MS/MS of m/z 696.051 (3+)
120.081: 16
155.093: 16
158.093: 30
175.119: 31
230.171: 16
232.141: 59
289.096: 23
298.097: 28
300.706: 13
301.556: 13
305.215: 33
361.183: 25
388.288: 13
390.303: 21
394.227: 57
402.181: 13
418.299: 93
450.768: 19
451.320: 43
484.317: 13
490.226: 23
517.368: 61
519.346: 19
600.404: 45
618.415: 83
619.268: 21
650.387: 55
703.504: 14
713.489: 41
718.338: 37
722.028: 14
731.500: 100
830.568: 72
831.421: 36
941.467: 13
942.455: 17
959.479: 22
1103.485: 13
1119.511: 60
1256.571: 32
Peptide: [+304.2071]-LVTLVHC[+57.0215]QLVEEEGR (99%)
PTMs: a TMTpro tag on the N-terminus and carbamidomethylation on C7 | Monoisotopic mass: 2085.1213 Da | Intensity explained: 77% | Backbone bonds with an ion: 14 of 14 | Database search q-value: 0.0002 | Protein: RING-type E3 ubiquitin transferase (Rc3h1, A0A8I5ZR20) | Location: 137-151 | Protein's organism: Rattus norvegicus | Neutral mass: 2085.131 Da
Peak annotations: 158.093 (y1-NH3) | 175.119 (y1) | 232.141 (y2) | 289.096 (internal C[+57.0215]Q) | 298.097 (internal HC[+57.0215]) | 305.215 (intact tag) | 361.183 (y3) | 390.303 (a1) | 402.181 (internal C[+57.0215]QL) | 418.299 (b1) | 484.317 (b6²⁺) | 490.226 (y4) | 517.368 (b2) | 600.404 (b3-H2O) | 618.415 (b3) | 619.268 (y5) | 703.504 (a4) | 713.489 (b4-H2O) | 718.338 (y6) | 731.500 (b4) | 830.568 (b5) | 831.421 (y7) | 941.467 (y8-H2O) | 942.455 (y8-NH3) | 959.479 (y8) | 1119.511 (y9) | 1256.571 (y10)

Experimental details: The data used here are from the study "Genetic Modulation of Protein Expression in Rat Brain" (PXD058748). Organism: Rattus norvegicus. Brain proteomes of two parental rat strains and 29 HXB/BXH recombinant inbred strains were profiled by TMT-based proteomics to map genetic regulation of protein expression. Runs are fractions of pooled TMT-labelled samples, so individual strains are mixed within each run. Enzyme: trypsin. Setup: Orbitrap Fusion, HCD.